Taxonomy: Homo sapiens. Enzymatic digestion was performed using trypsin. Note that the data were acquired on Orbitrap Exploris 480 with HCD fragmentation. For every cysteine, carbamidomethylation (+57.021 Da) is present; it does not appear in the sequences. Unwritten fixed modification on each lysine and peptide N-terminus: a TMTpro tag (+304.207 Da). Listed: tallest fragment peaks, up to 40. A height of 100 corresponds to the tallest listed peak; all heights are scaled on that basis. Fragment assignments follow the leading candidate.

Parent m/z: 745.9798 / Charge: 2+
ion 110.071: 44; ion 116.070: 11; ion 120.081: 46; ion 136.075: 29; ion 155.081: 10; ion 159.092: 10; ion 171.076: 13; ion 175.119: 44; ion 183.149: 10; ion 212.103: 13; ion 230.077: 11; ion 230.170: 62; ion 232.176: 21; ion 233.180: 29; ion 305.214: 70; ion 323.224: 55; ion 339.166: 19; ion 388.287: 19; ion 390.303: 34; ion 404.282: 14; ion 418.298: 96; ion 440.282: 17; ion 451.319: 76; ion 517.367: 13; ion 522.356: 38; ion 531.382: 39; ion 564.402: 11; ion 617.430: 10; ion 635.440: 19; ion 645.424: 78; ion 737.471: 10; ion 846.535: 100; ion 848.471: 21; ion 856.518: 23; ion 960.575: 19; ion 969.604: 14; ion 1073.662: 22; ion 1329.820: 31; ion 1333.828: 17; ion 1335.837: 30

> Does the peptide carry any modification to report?
No, none to report.

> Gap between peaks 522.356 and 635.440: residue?
Gap: 113.084 | Match: leucine or isoleucine (L/I) | Residue mass: 113.084

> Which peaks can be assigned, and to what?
{"int(NP)": 212.103, "cleaved tag": 305.214, "a1+": 390.303, "b1+": 418.298, "y1+": 451.319, "y2+": 522.356, "b2+": 531.382, "a3+": 617.430, "y3+": 635.440, "b3+": 645.424, "precursor-NH3++": 737.471, "y5+": 846.535, "b5+": 856.518, "y6+": 960.575, "b6+": 969.604, "y7+": 1073.662}

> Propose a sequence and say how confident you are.
LLNPNIAK (99%)

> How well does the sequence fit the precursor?
The calculated value is m/z 745.9811, and the resulting error is -1.8 ppm.

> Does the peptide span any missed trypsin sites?
Missed cleavages: none.

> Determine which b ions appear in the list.
b1, b2, b3, b5 and b6.